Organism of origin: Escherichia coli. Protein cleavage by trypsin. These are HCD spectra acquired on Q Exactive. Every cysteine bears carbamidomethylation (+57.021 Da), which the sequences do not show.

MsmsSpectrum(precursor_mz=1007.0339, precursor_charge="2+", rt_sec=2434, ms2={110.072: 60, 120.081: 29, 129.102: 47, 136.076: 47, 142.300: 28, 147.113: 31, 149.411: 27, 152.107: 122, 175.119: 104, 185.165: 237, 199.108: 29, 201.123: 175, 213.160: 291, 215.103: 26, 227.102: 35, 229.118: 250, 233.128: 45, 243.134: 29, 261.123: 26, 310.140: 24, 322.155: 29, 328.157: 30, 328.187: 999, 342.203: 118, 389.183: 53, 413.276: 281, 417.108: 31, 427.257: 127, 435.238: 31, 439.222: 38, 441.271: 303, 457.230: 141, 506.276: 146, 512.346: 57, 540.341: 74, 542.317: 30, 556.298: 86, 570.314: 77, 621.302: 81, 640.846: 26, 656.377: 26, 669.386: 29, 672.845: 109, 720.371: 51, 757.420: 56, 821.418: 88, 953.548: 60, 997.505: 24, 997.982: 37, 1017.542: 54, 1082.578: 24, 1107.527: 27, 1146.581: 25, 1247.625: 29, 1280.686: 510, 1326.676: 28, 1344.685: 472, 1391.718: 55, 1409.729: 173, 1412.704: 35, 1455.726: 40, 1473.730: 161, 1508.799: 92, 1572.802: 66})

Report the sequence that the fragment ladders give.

The neutral mass calculated from the precursor m/z 1007.0339 and charge 2+ is 2012.053 Da.

Here is the y series, read from the C-terminus and starting from water plus a proton (19.018):
y1 175.119: +156.101 = R
y2 322.155: +147.036 = M(+15.99)
y3 435.238: +113.083 = L/I
y4 506.276: +71.038 = A
y5 621.302: +115.026 = D
y6 720.371: +99.069 = V
y7 821.418: +101.047 = T
y? 1017.542: +196.124 = a gap, perhaps P + V
y? 1146.581: +129.039 = E
y? 1247.625: +101.044 = T
y? 1344.685: +97.060 = P
y? 1473.730: +129.045 = E
y? 1572.802: +99.072 = V
From the end of the y ladder to the whole peptide (MH+): 440.26 = unidentified residues

b series, N-terminal residue first, counted from a proton (1.007):
b2 213.160: +212.153 = a gap, perhaps L/I + V
b3 328.187: +115.027 = D
b4 441.271: +113.084 = L/I
b5 540.341: +99.070 = V
b6 669.386: +129.045 = E

Partial sequence: [212.153 Da]DLVEPTE[196.124 Da]TVDALM[Oxidation]R. L = Leu or Ile.

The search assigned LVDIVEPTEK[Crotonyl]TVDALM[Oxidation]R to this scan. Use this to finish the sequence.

LV weighs 212.152, for the gap of 212.153.
K[Crotonyl] weighs 196.121, for the gap of 196.124.
Total: 2012.050 Da calculated, 2012.053 Da from the precursor.

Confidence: very high
Assigned peaks:
- 175.119: y_1
- 322.155: y_2
- 435.238: y_3
- 506.276: y_4
- 621.302: y_5
- 720.371: y_6
- 821.418: y_7
- 1017.542: y_8
- 1146.581: y_9
- 1247.625: y_10
- 1344.685: y_11
- 672.845: y_11^2
- 1473.730: y_12
- 1572.802: y_13
- 213.160: b_2
- 328.187: b_3
- 441.271: b_4
- 540.341: b_5
- 669.386: b_6
- 656.377: y_6-64
- 757.420: y_7-64
- 953.548: y_8-64
- 1082.578: y_9-64
- 1280.686: y_11-64
- 1326.676: y_11-18
- 640.846: y_11-64^2
- 1409.729: y_12-64
- 1455.726: y_12-18
- 1508.799: y_13-64
- 185.165: a_2
- 413.276: a_4
- 512.346: a_5
- 199.108: internal PT
- 201.123: internal TV
- 215.103: internal VD
- 227.102: internal EP
- 229.118: internal DI
- 342.203: internal IVE
- 427.257: internal VDIV
- 457.230: internal DIVE